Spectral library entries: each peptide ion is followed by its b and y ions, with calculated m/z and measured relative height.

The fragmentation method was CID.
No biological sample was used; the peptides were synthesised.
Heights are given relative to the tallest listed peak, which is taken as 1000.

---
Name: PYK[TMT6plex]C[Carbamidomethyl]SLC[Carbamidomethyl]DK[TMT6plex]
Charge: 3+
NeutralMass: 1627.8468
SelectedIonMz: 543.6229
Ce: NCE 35
ions:
  261.123: 60  # b2
  309.694: 240  # b3++
  326.170: 80  # y3++
  376.276: 660  # y1
  382.712: 40  # y4++
  389.710: 320  # b4++
  426.228: 20  # y5++
  433.226: 230  # b5++
  489.768: 370  # b6++
  491.303: 560  # y2
  506.244: 110  # y6++
  569.783: 130  # b7++
  618.381: 320  # b3
  627.296: 300  # b8++
  651.333: 1000  # y3
  684.873: 450  # y7++
  764.417: 260  # y4
  766.404: 170  # y8++
  778.412: 40  # b4
  851.449: 110  # y5
  865.444: 30  # b5
  978.528: 50  # b6
  1011.480: 30  # y6

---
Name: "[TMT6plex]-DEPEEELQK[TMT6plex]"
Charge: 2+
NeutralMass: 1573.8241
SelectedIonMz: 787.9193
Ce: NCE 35
ions:
  345.197: 370  # b1
  376.276: 290  # y1
  438.255: 20  # y5++
  474.240: 460  # b2
  502.777: 30  # y6++
  504.334: 150  # y2
  551.303: 30  # y7++
  571.292: 190  # b3
  615.824: 40  # y8++
  617.418: 350  # y3
  700.335: 390  # b4
  746.461: 280  # y4
  829.378: 200  # b5
  875.504: 210  # y5
  958.420: 280  # b6
  1004.546: 60  # y6
  1071.504: 220  # b7
  1101.599: 1000  # y7
  1199.563: 190  # b8
  1230.641: 170  # y8

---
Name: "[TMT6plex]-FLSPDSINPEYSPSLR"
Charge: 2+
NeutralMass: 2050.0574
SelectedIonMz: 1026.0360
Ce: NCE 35
ions:
  377.239: 260  # b1
  472.288: 70  # y4
  490.323: 310  # b2
  559.320: 130  # y5
  577.355: 430  # b3
  722.383: 290  # y6
  737.862: 20  # y13++
  789.434: 760  # b5
  851.426: 20  # y7
  876.466: 130  # b6
  948.479: 400  # y8
  989.551: 150  # b7
  1062.521: 210  # y9
  1103.593: 340  # b8
  1175.605: 70  # y10
  1200.646: 10  # b9
  1262.638: 1000  # y11
  1329.689: 150  # b10
  1377.664: 50  # y12
  1474.717: 590  # y13
  1492.752: 80  # b11
  1561.749: 350  # y14
  1579.784: 60  # b12
  1674.833: 180  # y15
  1676.837: 20  # b13
  1876.953: 40  # b15

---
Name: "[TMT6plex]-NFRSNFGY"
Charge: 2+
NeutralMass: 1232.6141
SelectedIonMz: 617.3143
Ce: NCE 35
ions:
  182.081: 60  # y1
  239.103: 100  # y2
  344.213: 190  # b1
  367.711: 70  # b4++
  386.171: 90  # y3
  424.732: 250  # b5++
  445.711: 20  # y7++
  491.282: 160  # b2
  498.267: 240  # b6++
  500.214: 20  # y4
  526.777: 1000  # b7++
  587.246: 70  # y5
  647.383: 70  # b3
  734.415: 40  # b4
  743.347: 80  # y6
  848.458: 80  # b5
  890.416: 210  # y7
  995.526: 30  # b6
  1052.547: 60  # b7

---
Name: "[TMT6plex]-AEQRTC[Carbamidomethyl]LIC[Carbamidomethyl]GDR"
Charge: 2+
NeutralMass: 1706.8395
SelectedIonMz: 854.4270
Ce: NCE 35
ions:
  301.207: 30  # b1
  430.250: 120  # b2
  507.198: 30  # y4
  544.790: 30  # b7++
  558.308: 40  # b3
  575.776: 20  # y9++
  601.332: 40  # b8++
  620.282: 20  # y5
  639.806: 410  # y10++
  681.347: 70  # b9++
  704.327: 10  # y11++
  709.858: 30  # b10++
  714.410: 50  # b4
  733.366: 70  # y6
  767.371: 790  # b11++
  815.457: 210  # b5
  893.397: 20  # y7
  994.444: 80  # y8
  1088.572: 40  # b7
  1201.656: 30  # b8
  1278.604: 70  # y10
  1361.687: 20  # b9
  1418.708: 20  # b10
  1533.735: 1000  # b11